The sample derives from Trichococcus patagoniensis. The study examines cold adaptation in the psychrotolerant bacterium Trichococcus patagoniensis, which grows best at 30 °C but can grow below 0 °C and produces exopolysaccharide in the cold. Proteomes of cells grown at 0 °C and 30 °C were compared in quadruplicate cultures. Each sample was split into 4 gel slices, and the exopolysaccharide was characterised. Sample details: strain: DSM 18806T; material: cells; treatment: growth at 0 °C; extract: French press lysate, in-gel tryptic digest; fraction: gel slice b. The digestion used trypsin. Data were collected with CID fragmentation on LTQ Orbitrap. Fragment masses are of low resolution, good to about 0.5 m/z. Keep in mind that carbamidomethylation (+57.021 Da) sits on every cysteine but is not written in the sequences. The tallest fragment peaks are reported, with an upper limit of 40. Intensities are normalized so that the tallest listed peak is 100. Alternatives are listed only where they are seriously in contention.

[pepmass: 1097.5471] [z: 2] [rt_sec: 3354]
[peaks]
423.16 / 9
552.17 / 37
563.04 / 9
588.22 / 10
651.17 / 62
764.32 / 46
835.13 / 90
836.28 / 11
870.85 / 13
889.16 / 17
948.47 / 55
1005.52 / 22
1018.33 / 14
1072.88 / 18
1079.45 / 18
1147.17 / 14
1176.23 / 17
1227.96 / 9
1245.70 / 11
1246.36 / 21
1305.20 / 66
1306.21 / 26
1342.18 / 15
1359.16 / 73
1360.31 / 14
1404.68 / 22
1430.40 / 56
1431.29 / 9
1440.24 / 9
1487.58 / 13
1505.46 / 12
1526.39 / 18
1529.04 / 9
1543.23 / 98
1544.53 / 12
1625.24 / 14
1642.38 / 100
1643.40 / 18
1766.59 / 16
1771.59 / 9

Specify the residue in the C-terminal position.
Lysine (K)

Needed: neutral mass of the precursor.
2193.080 Da, calculated as (m/z − 1.00728) × 2.

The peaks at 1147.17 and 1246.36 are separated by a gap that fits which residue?
A gap of 99.19 fits valine (V), residue mass 99.07.

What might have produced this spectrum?
AINECTTVEEVIALVEEM(ox)K (prob. 99%)

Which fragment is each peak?
423.16,y3
552.17,y4
588.22,b5
651.17,y5
764.32,y6
835.13,y7
836.28,y7 isotope
889.16,b8
948.47,y8 or y16^2+
1005.52,y17^2+
1018.33,b9
1147.17,b10
1176.23,y10
1246.36,b11
1305.20,y11
1306.21,y11 isotope
1359.16,b12
1360.31,b12 isotope
1404.68,y12
1430.40,b13
1431.29,b13 isotope
1487.58,y13-18
1505.46,y13
1526.39,b14-17
1642.38,b15
1643.40,b15 isotope
1766.59,y15
1771.59,b16

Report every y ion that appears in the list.
y3, y4, y5, y6, y7, y10, y11, y12, y13, y15 and y17.

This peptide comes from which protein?
Phosphoenolpyruvate-protein phosphotransferase (C8U37_10192, A0A2T5IR09), residues 554 to 572.

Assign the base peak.
The ion at m/z 1642.38 is b15, corresponding to the first 15 residues (AINECTTVEEVIALV), charge 1+.

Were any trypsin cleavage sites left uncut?
Missed sites: 0.